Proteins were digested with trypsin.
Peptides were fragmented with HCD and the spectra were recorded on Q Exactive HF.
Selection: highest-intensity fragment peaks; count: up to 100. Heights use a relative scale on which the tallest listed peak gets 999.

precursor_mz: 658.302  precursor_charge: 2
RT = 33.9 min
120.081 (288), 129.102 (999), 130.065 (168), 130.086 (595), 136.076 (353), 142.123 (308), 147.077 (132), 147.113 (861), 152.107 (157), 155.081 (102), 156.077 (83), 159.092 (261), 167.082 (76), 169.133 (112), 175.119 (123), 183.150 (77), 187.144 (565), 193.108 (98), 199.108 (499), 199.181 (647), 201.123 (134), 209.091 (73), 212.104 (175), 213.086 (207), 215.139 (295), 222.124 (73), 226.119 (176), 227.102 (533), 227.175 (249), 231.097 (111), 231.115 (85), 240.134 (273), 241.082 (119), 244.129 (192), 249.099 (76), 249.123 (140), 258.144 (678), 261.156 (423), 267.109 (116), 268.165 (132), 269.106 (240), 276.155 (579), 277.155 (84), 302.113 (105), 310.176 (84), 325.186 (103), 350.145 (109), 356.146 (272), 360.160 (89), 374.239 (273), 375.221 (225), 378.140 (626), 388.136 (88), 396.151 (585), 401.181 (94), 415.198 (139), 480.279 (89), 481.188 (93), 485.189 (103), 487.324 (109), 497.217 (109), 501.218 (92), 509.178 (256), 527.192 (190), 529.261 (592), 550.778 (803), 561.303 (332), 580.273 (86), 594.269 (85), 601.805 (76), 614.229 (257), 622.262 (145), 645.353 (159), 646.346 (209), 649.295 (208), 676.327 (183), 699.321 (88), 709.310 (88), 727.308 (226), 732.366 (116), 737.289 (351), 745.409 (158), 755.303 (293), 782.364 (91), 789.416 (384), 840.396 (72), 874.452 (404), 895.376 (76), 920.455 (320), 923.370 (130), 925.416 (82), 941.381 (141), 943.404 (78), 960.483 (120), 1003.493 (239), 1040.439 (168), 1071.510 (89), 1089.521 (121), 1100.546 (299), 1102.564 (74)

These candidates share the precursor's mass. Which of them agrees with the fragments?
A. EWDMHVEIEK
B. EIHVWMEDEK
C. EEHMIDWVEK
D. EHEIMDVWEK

Choose C, EEHMIDWVEK. Match counts for b and y ions: 3 for A, 4 for B, 12 for C and 9 for D.

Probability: 99%
Explained peaks: 129.10 (y1-H2O), 130.09 (y1-NH3), 147.11 (y1), 159.09 (Imm-W), 231.10 (a2), 241.08 (b2-H2O), 258.14 (y2-H2O), 276.16 (y2), 360.16 (int MID), 375.22 (y3), 378.14 (b3-H2O), 396.15 (b3), 401.18 (int DWV), 415.20 (int IDW), 497.22 (int HMID), 509.18 (b4-H2O), 527.19 (b4), 529.26 (y8^2), 561.30 (y4), 622.26 (b5-H2O), 649.30 (parent-H2O^2), 676.33 (y5), 727.31 (a6), 737.29 (b6-H2O), 755.30 (b6), 789.42 (y6), 920.46 (y7), 923.37 (b7-H2O), 941.38 (b7)